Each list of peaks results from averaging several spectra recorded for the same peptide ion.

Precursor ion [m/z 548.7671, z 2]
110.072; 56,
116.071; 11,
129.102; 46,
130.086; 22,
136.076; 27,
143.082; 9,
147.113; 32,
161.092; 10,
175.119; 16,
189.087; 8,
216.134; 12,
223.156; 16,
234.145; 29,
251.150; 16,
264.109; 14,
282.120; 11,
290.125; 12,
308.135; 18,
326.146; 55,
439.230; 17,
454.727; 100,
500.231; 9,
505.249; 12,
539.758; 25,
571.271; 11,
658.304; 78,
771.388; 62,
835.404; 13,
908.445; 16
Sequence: STHISSSYSK, probability 99%
Calculated mass: 1095.5197 Da
Explained intensity: 88%
Bonds covered: 7 of 9
Stretches of unproven order: S6-Y8
Fragment annotation: 110.072 [imm. H], 129.102 [y1-H2O], 130.086 [y1-NH3], 136.076 [imm. Y], 147.113 [y1], 161.092 [a2], 189.087 [b2], 216.134 [y2-H2O], 223.156 [int(HI-CO)], 234.145 [y2], 251.150 [int(HI)], 308.135 [b3-H2O], 326.146 [b3], 439.230 [b4], 454.727 [y8^2], 505.249 [y9^2], 539.758 [precursor-H2O^2], 571.271 [y5], 658.304 [y6], 771.388 [y7], 908.445 [y8]

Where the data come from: The specimen is from Escherichia coli. Fragmentation method: HCD.